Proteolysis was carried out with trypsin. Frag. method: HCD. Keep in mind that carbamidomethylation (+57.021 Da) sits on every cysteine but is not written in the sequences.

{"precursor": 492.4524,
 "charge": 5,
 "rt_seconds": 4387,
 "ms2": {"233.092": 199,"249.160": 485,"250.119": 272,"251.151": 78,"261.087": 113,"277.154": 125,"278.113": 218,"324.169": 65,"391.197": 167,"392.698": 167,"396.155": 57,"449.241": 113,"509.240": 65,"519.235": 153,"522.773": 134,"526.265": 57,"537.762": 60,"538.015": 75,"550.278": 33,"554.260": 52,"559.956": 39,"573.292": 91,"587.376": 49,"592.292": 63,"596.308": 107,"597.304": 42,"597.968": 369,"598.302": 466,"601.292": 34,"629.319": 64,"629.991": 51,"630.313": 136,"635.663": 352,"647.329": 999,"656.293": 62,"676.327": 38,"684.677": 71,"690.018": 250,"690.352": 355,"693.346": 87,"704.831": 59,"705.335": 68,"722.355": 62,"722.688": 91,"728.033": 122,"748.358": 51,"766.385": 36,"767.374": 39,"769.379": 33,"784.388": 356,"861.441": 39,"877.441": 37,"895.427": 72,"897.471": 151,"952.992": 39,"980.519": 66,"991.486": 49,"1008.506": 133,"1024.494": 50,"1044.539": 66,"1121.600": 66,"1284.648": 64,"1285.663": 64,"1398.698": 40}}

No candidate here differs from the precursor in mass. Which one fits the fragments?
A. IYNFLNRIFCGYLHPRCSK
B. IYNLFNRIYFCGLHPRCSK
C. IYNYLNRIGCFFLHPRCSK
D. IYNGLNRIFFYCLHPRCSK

C. Series b and y, matched ions: 13 for A, 12 for B, 21 for C and 11 for D.

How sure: near certain, 99%
Assignments:
550.278	y4
647.329	y5 +P
324.169	y5++
784.388	y6 +H
392.698	y6++
897.471	y7 +L
449.241	y7++
1044.539	y8 +F
522.773	y8++
596.308	y9++ +F
676.327	y10++ +C
704.831	y11++ +G
559.956	y13+++ +RI
597.968	y14+++ +N
952.992	y15++ +L
635.663	y15+++
690.018	y16+++ +Y
728.033	y17+++ +N
277.154	b2 +IY
391.197	b3 +N
554.260	b4 +Y
629.319	y5-H2O
766.385	y6-H2O
249.160	a2
526.265	a4
250.119	int YN-CO
251.151	int LH
278.113	int YN
598.302	y14+++ M+1
690.352	y16+++ M+1
705.335	y11++ M+1